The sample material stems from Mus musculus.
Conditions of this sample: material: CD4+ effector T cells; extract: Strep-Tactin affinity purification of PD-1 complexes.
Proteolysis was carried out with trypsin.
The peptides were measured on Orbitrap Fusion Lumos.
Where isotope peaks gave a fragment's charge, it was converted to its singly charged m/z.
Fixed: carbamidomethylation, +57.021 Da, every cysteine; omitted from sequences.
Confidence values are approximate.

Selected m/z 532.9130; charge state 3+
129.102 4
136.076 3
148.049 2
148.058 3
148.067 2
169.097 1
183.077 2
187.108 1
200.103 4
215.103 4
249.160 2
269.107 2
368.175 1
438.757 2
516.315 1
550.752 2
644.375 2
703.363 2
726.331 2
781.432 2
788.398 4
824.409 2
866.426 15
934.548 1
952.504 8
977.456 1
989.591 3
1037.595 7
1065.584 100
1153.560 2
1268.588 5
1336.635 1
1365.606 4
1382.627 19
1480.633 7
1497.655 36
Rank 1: VDNDENEHQLS(fo)LR (probable)
Modifications: formylation on S11
Molecular formula: C64H101N21O27
Calculated monoisotopic mass: 1595.7176 Da
Error: -0.3 ppm
Matched intensity: 32%
Bond coverage: 7 of 12
Taxon: Mus musculus
Observed mass: 1595.717 Da
Order not shown by the fragments: E5-E7, L10-R13
Peak annotations: 187.108 (a2), 215.103 (b2), 516.315 (y4), 644.375 (y5), 781.432 (y6), 1153.560 (y9), 1268.588 (y10), 1365.606 (y11-NH3), 1382.627 (y11), 1480.633 (y12-NH3), 1497.655 (y12)